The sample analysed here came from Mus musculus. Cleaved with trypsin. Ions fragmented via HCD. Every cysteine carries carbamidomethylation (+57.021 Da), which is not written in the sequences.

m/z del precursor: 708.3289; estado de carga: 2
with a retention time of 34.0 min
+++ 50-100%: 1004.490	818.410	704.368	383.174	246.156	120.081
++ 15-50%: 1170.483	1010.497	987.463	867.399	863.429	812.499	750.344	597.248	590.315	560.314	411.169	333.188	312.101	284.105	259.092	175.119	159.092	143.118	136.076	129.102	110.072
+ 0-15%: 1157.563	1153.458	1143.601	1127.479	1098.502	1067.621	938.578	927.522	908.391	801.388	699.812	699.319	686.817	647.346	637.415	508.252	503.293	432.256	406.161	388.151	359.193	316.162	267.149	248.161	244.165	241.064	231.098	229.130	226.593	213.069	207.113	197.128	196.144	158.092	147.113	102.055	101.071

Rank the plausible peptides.
* EEFFLCGGVETK 99%

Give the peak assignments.
147.113: y1
248.161: y2
590.315: y6
750.344: y7
863.429: y8
1010.497: y9
1157.563: y10
259.092: b2
406.161: b3
129.102: y1-H2O
359.193: y3-H2O
388.151: b3-H2O
102.055: a1
231.098: a2
699.319: parent-H2O++
699.812: parent-NH3++
120.081: F immonium